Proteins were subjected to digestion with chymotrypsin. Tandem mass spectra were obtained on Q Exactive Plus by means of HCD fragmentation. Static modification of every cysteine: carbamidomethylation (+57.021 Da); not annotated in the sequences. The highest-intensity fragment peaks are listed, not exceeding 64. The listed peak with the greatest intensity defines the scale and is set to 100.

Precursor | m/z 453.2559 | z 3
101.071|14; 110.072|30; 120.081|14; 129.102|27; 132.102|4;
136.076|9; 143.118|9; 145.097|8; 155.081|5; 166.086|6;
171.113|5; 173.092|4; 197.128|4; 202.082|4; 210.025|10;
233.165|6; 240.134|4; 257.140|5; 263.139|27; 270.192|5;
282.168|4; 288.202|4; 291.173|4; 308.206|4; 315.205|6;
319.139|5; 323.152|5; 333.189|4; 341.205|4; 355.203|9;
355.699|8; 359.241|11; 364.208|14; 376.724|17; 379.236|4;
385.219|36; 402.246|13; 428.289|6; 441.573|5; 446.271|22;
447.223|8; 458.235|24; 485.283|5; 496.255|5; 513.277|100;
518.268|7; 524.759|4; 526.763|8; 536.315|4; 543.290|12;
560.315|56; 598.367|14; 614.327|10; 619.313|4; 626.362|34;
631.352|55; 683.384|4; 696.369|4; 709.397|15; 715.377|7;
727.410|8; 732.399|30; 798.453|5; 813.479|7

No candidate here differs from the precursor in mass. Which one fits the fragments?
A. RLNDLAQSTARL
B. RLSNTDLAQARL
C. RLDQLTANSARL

Pick C, RLDQLTANSARL. Counting the matched b and y ions gives 5 for A, 4 for B and 15 for C.

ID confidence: 0.99
Ion assignments:
imm(Q) 101.071
y(1) 132.102
internal TA-CO 145.097
internal TA-H2O 155.081
internal TA 173.092
internal NS 202.082
b(4)++ 257.140
b(2) 270.192
y(2) 288.202
b(6)-H2O++ 355.203
b(6)-NH3++ 355.699
y(3) 359.241
b(6)++ 364.208
b(3) 385.219
y(4) 446.271
a(4) 485.283
b(4)-NH3 496.255
b(4) 513.277
y(5)-NH3 543.290
y(5) 560.315
a(5) 598.367
y(6)-NH3 614.327
b(5) 626.362
y(6) 631.352
b(6)-H2O 709.397
y(7)-NH3 715.377
b(6) 727.410
y(7) 732.399
b(7) 798.453